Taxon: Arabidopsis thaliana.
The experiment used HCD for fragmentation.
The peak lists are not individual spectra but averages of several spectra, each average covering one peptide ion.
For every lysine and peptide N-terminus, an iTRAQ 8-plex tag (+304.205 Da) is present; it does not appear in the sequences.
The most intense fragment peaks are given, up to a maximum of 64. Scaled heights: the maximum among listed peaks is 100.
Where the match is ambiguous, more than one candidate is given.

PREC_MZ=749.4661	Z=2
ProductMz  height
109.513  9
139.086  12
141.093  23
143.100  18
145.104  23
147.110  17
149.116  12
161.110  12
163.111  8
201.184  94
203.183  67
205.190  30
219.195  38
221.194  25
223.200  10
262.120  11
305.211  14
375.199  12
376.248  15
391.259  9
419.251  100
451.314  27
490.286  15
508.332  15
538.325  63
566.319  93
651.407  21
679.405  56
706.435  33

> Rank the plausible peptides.
NFLLPTGK
Reliability: 99%

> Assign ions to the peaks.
{"419.25": "b1", "566.32": "b2", "538.33": "a2", "679.41": "b3", "706.44": "y4", "451.31": "y1", "651.41": "a3", "508.33": "y2", "305.21": "cleaved tag", "391.26": "a1"}

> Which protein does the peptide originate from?
Large ribosomal subunit protein bL9c (RPL9, P25864), residues 77 to 84.

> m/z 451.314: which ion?
m/z 451.314 is labelled y1, which refers to the last residue (K), charge 1+.